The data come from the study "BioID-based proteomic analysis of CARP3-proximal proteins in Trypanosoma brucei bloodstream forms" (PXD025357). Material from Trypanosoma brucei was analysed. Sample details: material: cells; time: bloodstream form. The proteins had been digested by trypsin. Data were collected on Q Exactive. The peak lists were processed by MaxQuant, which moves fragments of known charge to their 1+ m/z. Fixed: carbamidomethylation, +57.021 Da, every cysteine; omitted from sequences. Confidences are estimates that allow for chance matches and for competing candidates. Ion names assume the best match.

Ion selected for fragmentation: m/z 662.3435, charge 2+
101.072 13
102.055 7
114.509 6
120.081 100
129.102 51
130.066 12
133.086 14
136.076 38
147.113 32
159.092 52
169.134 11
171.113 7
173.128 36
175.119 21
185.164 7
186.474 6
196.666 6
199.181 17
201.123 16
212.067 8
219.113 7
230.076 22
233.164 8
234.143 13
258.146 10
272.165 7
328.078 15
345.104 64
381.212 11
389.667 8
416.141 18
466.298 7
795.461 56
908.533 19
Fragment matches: 120.08 (Imm-F), 129.10 (y_1-H2O), 147.11 (y_1), 173.13 (LS-CO internal), 201.12 (LS internal), 212.07 (b_2-H2O), 230.08 (b_2), 234.14 (y_2), 328.08 (b_3-NH3), 345.10 (b_3), 381.21 (y_3), 416.14 (b_4), 795.46 (y_7), 908.53 (y_8)
Likeliest peptide: DNDALSTILFSK
Confidence: 0.99
PTMs: none; Elemental formula: C58H94N14O21; Share of listed intensity explained: 64%; Bonds covered: 7 of 11; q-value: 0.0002